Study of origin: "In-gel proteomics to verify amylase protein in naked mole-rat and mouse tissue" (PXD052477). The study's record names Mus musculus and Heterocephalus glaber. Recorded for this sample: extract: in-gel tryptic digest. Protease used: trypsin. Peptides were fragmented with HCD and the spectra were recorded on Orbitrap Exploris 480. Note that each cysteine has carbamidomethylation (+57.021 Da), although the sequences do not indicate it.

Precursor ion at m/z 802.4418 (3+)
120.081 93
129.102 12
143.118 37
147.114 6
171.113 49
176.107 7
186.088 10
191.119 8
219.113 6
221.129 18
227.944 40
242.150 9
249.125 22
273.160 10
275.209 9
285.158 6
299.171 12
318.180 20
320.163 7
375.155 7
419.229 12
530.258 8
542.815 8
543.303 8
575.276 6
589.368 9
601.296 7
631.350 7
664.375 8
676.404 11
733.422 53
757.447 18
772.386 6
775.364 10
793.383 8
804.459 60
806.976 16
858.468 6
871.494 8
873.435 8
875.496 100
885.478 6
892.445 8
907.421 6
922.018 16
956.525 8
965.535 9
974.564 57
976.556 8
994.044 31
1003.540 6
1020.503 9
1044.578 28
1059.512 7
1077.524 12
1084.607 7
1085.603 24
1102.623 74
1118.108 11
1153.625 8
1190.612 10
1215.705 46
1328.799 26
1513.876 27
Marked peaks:
147.114  y1
275.209  y2
589.368  y5
676.404  y6
733.422  y7
804.459  y8
875.496  y9
974.564  y10
1102.623  y11
1215.705  y12
1328.799  y13
1513.876  y15
757.447  y15^2
806.976  y16^2
871.494  y17^2
922.018  y18^2
965.535  y19^2
994.044  y20^2
1044.578  y21^2
1118.108  y22^2
1153.625  y23^2
171.113  b2
318.180  b3
419.229  b4
793.383  b8
892.445  b9
1077.524  b11
1190.612  b12
129.102  y1-H2O
858.468  y9-NH3
1084.607  y11-H2O
1085.603  y11-NH3
542.815  y11-H2O^2
543.303  y11-NH3^2
956.525  y19-H2O^2
775.364  b8-H2O
1059.512  b11-H2O
143.118  a2
186.088  int GQ
191.119  int AF-CO
219.113  int AF
221.129  int FT-CO
242.150  int QL
249.125  int FT
285.158  int VGQ
299.171  int GQL
320.163  int AFT
375.155  int GSTE
120.081  F immonium
Possible sequences:
  VAFTGSTEVGQLIQVAAGSSNLKK [very strong, 99%]
PTMs: none
Chemical formula: C105H177N29O35
Share of listed intensity explained: 88%
From protein: aldehyde dehydrogenase (NAD(+)) (Aldh2, G5AKU7)
Organism: Heterocephalus glaber
Precursor neutral mass: 2404.304 Da